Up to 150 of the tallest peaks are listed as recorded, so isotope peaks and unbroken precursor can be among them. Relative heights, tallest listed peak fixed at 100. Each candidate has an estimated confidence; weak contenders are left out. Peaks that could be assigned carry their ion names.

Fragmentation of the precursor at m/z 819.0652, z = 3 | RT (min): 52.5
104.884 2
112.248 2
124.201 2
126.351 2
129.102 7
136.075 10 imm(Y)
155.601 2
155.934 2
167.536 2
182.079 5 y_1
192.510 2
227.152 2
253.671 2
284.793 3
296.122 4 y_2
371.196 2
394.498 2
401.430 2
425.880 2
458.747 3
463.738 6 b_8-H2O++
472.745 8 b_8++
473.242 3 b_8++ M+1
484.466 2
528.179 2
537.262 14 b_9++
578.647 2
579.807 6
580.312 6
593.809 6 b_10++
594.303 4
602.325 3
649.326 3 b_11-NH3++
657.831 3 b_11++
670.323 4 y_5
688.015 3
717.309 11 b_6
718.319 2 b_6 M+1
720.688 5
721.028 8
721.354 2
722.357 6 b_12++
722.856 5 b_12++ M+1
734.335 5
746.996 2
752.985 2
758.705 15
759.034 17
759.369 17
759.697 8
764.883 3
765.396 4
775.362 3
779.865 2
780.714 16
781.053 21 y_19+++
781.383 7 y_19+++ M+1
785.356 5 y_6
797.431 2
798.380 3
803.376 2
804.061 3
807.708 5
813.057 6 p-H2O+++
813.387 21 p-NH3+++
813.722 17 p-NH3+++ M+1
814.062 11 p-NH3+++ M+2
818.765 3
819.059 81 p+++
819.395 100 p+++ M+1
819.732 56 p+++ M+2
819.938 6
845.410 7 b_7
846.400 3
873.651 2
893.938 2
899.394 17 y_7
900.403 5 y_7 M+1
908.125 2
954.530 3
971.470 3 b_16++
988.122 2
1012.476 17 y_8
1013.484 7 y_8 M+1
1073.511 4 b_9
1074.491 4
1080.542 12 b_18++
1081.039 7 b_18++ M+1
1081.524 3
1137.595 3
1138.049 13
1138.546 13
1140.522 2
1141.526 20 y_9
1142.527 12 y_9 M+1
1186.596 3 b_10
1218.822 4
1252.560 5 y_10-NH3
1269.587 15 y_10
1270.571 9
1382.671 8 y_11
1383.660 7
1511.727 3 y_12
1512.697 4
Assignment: NTRTN[Deamidated]EKVELQELNDRFANY, 80%; or N[Deamidated]TRTNEKVELQELNDRFANY, 20%
From protein: Vimentin (VIM, P08670) | Protein positions: 98-117 | Taxon: Homo sapiens | Observed mass: 2454.174 Da

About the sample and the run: Sample species: Homo sapiens. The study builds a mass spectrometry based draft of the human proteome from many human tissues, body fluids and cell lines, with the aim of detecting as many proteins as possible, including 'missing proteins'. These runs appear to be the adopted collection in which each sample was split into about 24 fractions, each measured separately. The spectra were recorded with HCD fragmentation.